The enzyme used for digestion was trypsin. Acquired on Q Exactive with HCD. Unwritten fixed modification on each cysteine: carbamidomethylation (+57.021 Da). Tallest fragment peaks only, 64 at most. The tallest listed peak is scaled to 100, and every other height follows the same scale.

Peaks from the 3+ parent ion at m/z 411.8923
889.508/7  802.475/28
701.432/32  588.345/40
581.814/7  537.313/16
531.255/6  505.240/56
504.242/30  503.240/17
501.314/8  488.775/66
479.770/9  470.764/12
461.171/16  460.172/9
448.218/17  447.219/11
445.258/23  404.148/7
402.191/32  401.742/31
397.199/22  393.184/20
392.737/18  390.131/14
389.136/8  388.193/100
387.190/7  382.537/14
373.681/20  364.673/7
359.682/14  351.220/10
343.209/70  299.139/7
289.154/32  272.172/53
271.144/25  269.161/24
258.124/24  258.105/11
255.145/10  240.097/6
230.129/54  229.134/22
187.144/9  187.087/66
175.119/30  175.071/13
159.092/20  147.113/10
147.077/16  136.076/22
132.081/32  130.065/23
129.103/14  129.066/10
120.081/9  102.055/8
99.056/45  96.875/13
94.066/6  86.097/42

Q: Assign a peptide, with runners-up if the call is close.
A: AWSSTLSRPTK (99%)

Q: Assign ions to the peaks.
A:
y1+ +K: 147.113
y4+ +RPT: 501.314
y5+ +S: 588.345
y6+ +L: 701.432
y6++: 351.220
y7+ +T: 802.475
y7++: 401.742
y8+ +S: 889.508
y8++: 445.258
y9++ +S: 488.775
y10++ +W: 581.814
b2+ +AW: 258.124
y1-H2O+: 129.103
y7-H2O++: 392.737
y9-H2O++: 479.770
a2+: 230.129
immonium L/I: 86.097
immonium W: 159.092

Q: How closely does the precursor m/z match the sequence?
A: A theoretical m/z of 411.8911 puts the error at +3.0 ppm.

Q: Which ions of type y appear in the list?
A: y1, y4, y5, y6, y7, y8, y9 and y10.